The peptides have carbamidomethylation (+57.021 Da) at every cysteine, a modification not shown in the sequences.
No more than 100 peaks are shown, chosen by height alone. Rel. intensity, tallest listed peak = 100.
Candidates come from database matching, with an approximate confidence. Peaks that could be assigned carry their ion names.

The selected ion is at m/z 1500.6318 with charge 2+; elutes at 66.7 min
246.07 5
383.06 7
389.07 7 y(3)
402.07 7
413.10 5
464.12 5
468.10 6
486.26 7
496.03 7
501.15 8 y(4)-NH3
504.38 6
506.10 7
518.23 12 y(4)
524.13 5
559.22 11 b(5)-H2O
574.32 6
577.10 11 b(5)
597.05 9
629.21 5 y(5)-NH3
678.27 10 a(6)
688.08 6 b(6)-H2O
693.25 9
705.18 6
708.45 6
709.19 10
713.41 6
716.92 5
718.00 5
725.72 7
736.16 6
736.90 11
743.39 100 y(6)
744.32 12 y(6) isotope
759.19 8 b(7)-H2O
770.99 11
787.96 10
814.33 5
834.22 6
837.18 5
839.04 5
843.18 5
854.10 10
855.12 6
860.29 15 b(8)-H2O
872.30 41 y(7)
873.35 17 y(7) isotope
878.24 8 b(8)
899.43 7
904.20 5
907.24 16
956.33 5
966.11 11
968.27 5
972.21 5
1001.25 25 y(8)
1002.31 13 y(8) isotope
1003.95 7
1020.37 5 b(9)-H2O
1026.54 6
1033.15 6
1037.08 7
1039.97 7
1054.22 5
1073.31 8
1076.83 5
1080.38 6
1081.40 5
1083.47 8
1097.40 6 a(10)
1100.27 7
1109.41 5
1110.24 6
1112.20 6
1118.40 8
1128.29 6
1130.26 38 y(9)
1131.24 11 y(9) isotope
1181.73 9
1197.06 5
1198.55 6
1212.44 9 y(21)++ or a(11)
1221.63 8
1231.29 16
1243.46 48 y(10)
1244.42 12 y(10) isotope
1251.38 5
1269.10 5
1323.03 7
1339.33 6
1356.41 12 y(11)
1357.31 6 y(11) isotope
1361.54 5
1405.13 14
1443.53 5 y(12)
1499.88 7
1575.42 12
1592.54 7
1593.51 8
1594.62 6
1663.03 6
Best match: SISCEEATCSDTSESILEEEPQENQK (high, 99%)
Chemical formula: C118H190N32O55S2
Monoisotopic mass: 2999.2496 Da
Error: -0.2 ppm
Cleavages seen: 11 of 25
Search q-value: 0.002
Protein: Unconventional prefoldin RPB5 interactor 1 (URI1, O94763)
Protein positions: 440-465
Neutral mass: 2999.249 Da
Order not shown by the fragments: S1-E5, E6-T8, C9-E14, P21-Q22, N24-K26

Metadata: Species: Homo sapiens. The study asks whether phosphorylation of the PAQosome core subunit RPAP3 at Ser116, Ser119 and Ser121 controls which client proteins it binds. FLAG-tagged wild-type and phospho-null or phospho-mimetic RPAP3 mutants, RPAP3 with CK2 inhibitors (CX-4945, TBB) or DMSO, and ribosome assembly factors after siRNA silencing of PAQosome subunits were affinity-purified from HEK293T cells and analysed by mass spectrometry. Experimental condition: strain: HEK293T; material: cells; extract: anti-FLAG affinity purification. The protein sample was treated with trypsin for digestion. Instrument of acquisition: Orbitrap Fusion. Expect fragment mass errors of up to 0.5 m/z.